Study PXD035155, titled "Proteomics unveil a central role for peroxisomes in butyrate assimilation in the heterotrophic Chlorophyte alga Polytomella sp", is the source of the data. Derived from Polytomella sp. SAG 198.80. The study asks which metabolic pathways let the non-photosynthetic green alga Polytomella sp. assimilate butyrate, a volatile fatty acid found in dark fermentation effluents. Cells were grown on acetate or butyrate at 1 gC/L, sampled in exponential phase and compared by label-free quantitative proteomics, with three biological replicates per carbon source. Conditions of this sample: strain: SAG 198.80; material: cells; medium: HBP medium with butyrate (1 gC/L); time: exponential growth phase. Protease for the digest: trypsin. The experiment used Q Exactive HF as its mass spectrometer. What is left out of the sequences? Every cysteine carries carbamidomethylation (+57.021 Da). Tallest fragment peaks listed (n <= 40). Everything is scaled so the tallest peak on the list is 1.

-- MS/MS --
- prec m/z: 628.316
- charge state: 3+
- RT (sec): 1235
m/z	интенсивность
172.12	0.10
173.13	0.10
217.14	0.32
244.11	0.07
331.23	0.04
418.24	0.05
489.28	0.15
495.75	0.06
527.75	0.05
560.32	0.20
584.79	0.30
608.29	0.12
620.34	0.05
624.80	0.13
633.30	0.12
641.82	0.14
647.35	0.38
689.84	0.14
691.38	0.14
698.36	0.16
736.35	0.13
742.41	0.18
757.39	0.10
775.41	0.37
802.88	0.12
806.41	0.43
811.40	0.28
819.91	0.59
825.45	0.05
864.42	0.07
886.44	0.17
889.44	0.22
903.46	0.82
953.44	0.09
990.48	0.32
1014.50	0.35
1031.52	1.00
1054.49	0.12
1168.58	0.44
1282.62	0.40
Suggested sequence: MIGWLNHQQQSAATAAR
How sure: high
Calculated mass: 1881.9268 Da
Share of listed intensity explained: 71%
Cleavages seen: 11 of 16
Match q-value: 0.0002
From protein: 2-isopropylmalate synthase (PPAR00522_LOCUS18002, A0A7S0VD69)
Position in protein: 584-600
Observed mass: 1881.926 Da
Residues the ladder does not order: M1-I2, G3-W4, T14-R17
Identified fragments:
a2: 217.14
int GW: 244.11
y4: 418.24
y5: 489.28
y6: 560.32
y11 2+: 584.79
y12-NH3 2+: 633.30
y12 2+: 641.82
y7: 647.35
y13-NH3 2+: 689.84
y13 2+: 698.36
y8: 775.41
y15-NH3 2+: 811.40
y15 2+: 819.91
y9-NH3: 886.44
y9: 903.46
y10-NH3: 1014.50
y10: 1031.52
y11: 1168.58
y12: 1282.62
Probable co-eluting peptide: SLTM[Oxidation]DAM[Oxidation]AALAK [z=2] - y3 331.23, y6 620.34, y7 691.38, y8 806.41, y10 1054.49